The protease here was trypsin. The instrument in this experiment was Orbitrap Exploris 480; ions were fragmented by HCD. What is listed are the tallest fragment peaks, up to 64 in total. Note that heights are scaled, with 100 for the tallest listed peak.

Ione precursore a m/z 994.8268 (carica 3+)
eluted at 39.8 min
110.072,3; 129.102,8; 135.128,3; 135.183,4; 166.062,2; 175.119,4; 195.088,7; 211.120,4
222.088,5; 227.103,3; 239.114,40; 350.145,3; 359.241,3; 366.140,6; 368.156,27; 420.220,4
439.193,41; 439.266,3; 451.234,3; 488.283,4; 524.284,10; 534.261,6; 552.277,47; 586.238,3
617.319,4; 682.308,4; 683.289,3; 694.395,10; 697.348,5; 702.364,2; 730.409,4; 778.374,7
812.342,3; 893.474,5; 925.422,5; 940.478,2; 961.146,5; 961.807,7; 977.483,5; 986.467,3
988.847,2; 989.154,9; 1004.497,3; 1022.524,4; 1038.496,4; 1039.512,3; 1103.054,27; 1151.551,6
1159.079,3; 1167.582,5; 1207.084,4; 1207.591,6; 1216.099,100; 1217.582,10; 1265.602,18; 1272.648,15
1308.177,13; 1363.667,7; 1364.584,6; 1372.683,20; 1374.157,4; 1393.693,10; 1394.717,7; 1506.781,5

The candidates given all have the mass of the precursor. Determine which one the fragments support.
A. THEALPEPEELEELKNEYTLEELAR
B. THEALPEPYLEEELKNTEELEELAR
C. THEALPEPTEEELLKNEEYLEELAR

Candidate C.

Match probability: 99%
Identified fragments: immonium H = 110.072 | y1 = 175.119 | a2 = 211.120 | internal PE = 227.103 | b2 = 239.114 | b3-H2O = 350.145 | y3 = 359.241 | b3 = 368.156 | b4 = 439.193 | internal HEAL = 451.234 | y4 = 488.283 | a5 = 524.284 | b5-H2O = 534.261 | b5 = 552.277 | internal PTEEE = 586.238 | y5 = 617.319 | b12(2+) = 682.308 | internal PEPTEE = 683.289 | y11(2+) = 697.348 | y6 = 730.409 | b7 = 778.374 | y7 = 893.474 | y24(3+) = 961.146 | parent-NH3(3+) = 989.154 | y8-H2O = 1004.497 | y8 = 1022.524 | y18(2+) = 1103.054 | y9 = 1151.551 | y19(2+) = 1167.582 | y20-H2O(2+) = 1207.084 | y20-NH3(2+) = 1207.591 | y20(2+) = 1216.099 | y10 = 1265.602 | y21(2+) = 1272.648 | y23-H2O(2+) = 1363.667 | y23(2+) = 1372.683 | y11 = 1393.693 | y12 = 1506.781